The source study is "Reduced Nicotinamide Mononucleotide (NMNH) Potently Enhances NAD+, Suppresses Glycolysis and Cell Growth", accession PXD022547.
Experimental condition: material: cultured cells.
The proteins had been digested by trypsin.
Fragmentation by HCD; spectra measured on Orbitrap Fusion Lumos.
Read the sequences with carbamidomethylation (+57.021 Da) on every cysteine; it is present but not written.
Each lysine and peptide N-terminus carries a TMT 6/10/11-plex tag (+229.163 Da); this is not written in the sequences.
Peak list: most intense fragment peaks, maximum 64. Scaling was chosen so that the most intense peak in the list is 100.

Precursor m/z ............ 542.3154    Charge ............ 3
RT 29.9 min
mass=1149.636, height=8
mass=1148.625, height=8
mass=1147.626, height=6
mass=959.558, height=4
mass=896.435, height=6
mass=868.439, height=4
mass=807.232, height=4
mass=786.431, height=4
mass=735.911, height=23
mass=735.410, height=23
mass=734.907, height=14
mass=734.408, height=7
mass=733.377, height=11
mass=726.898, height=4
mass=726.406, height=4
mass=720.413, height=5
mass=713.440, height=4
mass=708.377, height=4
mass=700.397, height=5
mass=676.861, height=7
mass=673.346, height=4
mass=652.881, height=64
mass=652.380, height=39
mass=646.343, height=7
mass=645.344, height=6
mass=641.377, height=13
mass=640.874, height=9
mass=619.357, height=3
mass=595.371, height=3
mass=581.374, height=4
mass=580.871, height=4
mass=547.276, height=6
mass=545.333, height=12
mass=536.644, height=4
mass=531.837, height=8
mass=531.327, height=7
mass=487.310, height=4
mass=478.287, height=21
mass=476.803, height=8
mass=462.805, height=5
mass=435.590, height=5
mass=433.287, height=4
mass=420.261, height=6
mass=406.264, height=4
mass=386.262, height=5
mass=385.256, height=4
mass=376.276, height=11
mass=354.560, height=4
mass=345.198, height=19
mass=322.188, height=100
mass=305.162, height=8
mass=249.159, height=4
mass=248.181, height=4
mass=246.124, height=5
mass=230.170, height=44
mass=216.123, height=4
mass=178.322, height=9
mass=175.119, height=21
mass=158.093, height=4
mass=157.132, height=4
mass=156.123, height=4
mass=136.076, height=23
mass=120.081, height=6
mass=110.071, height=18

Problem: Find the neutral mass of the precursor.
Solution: Subtract 1.00728 from the m/z and multiply the result by 3: 1623.924 Da.

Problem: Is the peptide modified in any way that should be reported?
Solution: No reportable modification.

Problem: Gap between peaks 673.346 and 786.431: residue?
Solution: Gap 113.085: leucine or isoleucine (L/I), residue mass 113.084.

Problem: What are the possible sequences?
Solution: DHKLHVDFR 99%

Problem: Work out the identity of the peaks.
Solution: H immonium 110.071, F immonium 120.081, y1-NH3 158.093, y1 175.119, whole tag 230.170, y2-NH3 305.162, y2 322.188, b1 345.198, b3++ 420.261, b4++ 476.803, precursor-NH3+++ 536.644, b5++ 545.333, y8++ 640.874, y8++ isotope 641.377, b7++ 652.380, y5 673.346, y6 786.431

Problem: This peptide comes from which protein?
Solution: Small ribosomal subunit protein mS40 (MRPS18B, Q9Y676), residues 110 to 118.